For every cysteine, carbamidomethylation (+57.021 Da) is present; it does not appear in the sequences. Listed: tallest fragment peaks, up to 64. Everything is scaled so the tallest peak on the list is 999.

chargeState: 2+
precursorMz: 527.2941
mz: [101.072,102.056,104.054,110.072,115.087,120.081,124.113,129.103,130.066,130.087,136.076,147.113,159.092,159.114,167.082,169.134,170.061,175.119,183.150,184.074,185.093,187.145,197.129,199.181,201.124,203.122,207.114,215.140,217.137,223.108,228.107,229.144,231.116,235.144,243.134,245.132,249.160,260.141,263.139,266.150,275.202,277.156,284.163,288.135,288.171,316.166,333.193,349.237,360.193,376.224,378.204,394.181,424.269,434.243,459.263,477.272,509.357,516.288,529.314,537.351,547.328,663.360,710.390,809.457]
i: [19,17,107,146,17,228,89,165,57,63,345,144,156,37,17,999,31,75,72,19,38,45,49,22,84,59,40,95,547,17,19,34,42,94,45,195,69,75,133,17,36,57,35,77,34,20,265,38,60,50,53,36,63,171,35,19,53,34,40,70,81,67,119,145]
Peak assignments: 147.11 = y1+, 333.19 = y2+, 434.24 = y3+, 547.33 = y4+, 710.39 = y5+, 809.46 = y6+, 245.13 = b2+, 129.10 = y1-H2O+, 130.09 = y1-NH3+, 316.17 = y2-NH3+, 529.31 = y4-H2O+, 217.14 = a2+, 360.19 = internal-YLT-H2O, 376.22 = internal-VYL, 378.20 = internal-YLT, 394.18 = internal-MVY, 477.27 = internal-VYLT, 104.05 = M immonium, 136.08 = Y immonium, 159.09 = W immonium
Leading candidate: LMVYLTWK, near certain, 99%
Modified residues: none
Formula: C52H80N10O11S
Precursor mass error: +0.7 ppm
Matched intensity: 45%
Cleavages seen: 6 of 7
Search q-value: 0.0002
Protein's organism: Neurospora crassa
Stretches of unproven order: L1-M2

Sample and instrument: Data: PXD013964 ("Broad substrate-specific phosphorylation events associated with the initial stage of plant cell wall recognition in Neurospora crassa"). The sample comes from Neurospora crassa. Protease: trypsin. Data acquired on Q Exactive.